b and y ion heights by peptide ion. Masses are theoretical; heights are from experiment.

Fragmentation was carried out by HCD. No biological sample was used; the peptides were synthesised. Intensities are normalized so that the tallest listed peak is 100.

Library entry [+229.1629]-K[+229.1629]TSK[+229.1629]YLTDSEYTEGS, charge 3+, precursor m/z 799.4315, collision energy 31
106.050:31 = y1
163.071:29 = y2
292.114:20 = y3
294.218:11 = b1²⁺
393.162:26 = y4
556.225:14 = y5
566.886:23 = b4²⁺
648.418:23 = b5²⁺
704.960:29 = b6²⁺
755.484:20 = b7²⁺
812.997:74 = b8²⁺
856.513:14 = b9²⁺
921.035:100 = b10²⁺
1002.566:54 = b11²⁺
1053.090:14 = b12²⁺
1101.458:14 = y10

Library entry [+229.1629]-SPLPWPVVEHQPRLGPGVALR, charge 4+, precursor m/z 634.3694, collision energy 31
175.119:4 = y1
288.203:2 = y2
317.202:3 = b1
391.748:2 = y8²⁺
434.258:1 = y12³⁺
510.295:4 = y14³⁺
518.325:4 = y10²⁺
527.339:63 = b3
543.318:1 = y15³⁺
575.669:36 = y16³⁺
582.354:3 = y11²⁺
624.392:2 = b4
650.883:14 = y12²⁺
669.404:1 = y7
670.046:2 = y18³⁺
715.405:15 = y13²⁺
750.414:2 = b11²⁺
764.939:32 = y14²⁺
782.488:8 = y8
810.471:29 = b5
814.473:18 = y15²⁺
863.000:100 = y16²⁺
956.039:6 = y17²⁺
1004.566:2 = y18²⁺
1006.592:2 = b7

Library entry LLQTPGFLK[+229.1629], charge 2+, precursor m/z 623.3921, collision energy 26
227.175:8 = b2
355.234:18 = b3
376.276:21 = y1
395.755:28 = y5²⁺
446.279:8 = y6²⁺
456.282:18 = b4
489.360:14 = y2
510.308:4 = y7²⁺
636.428:4 = y3
693.450:8 = y4
757.424:7 = b7
790.502:100 = y5
891.550:18 = y6
1019.609:6 = y7